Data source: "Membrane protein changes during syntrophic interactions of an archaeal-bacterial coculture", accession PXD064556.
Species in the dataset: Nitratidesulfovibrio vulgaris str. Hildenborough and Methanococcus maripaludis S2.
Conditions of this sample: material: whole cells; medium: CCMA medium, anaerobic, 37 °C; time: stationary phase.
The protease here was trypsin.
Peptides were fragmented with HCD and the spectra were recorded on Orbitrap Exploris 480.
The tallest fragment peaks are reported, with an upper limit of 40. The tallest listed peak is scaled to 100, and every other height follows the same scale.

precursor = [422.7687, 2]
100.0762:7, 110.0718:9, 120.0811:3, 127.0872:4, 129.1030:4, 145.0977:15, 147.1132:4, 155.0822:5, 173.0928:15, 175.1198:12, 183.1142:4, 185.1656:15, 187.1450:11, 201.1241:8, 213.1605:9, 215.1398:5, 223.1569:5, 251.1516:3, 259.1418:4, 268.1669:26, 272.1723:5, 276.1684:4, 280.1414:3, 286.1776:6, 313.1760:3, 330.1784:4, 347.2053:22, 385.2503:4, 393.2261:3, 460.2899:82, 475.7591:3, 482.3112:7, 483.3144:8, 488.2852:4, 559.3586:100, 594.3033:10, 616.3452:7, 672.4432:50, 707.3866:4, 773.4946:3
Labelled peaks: 175.12 [y1], 276.17 [y2], 347.21 [y3], 460.29 [y4], 559.36 [y5], 672.44 [y6], 773.49 [y7], 173.09 [b2], 286.18 [b3], 385.25 [b4], 259.14 [y2-NH3], 330.18 [y3-NH3], 155.08 [b2-H2O], 268.17 [b3-H2O], 145.10 [a2], 185.17 [internal-IV-CO], 187.15 [internal-TI-CO], 213.16 [internal-IV], 215.14 [internal-TI]
Peptide candidates:
- ATIVLATR (confidence 99%)
Mods: none; Theoretical neutral mass: 843.5178 Da; Matched intensity: 79%; Protein match: dITP/XTP pyrophosphatase (DVU_3154, Q726F4); Location: 4-11; Organism: Nitratidesulfovibrio vulgaris; Measured neutral mass: 843.523 Da; Stretches of unproven order: none